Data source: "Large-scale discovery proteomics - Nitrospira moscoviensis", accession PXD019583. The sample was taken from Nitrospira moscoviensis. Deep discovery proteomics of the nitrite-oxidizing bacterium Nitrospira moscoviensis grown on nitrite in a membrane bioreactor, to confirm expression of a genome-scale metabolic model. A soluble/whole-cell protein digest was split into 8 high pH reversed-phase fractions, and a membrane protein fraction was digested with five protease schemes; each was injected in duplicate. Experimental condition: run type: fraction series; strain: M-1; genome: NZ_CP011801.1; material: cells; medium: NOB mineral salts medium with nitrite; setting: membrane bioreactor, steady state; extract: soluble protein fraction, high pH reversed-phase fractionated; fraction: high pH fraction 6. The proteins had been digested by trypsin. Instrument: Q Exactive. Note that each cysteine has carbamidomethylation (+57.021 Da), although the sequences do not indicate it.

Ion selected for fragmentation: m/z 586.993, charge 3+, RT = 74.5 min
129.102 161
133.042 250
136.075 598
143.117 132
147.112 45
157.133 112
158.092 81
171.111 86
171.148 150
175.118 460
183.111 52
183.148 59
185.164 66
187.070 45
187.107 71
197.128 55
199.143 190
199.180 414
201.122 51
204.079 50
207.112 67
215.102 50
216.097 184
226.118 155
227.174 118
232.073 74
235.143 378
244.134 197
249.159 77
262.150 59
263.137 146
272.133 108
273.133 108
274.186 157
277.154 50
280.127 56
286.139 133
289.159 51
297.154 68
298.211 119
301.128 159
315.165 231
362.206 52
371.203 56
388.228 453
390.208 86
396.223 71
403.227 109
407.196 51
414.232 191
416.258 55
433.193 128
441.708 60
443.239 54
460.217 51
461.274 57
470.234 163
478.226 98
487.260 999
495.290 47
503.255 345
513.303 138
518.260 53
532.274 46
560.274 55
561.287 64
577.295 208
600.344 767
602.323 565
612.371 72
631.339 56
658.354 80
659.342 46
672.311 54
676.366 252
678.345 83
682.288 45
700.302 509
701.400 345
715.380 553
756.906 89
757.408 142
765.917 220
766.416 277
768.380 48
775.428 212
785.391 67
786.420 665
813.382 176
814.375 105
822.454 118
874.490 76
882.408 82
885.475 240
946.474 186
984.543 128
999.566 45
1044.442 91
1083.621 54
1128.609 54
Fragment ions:
175.118: y1 +R
262.150: y2 +S
390.208: y3 +Q
487.260: y4 +P
244.134: y4^2+
600.344: y5 +L
715.380: y6 +D
885.475: y8 +VA
443.239: y8^2+
984.543: y9 +V
1083.621: y10 +V
263.137: b2 +YV
478.226: b4 +SQ
577.295: b5 +V
676.366: b6 +V
775.428: b7 +V
874.490: b8 +V
158.092: y1-17
470.234: y4-17
460.217: b4-18
560.274: b5-17
658.354: b6-18
659.342: b6-17
235.143: a2
143.117: internal VA-28
171.111: internal VA
171.148: internal VV-28
187.070: internal AD
187.107: internal VS
199.143: internal VV
216.097: internal SQ
226.118: internal PQ
286.139: internal VAD
297.154: internal VSQ-18
298.211: internal VVV
315.165: internal VSQ
414.232: internal VSQV
136.075: imm Y
Proposed peptide: YVSQVVVVVADLPQSR
Confidence: confident
Next best: none found
Chemical formula: C79H131N21O24; Backbone bonds with an ion: 12 of 15; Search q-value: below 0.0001; Observed mass: 1757.957 Da; Order taken from the database: Y1-V2, S3-Q4, V9-A10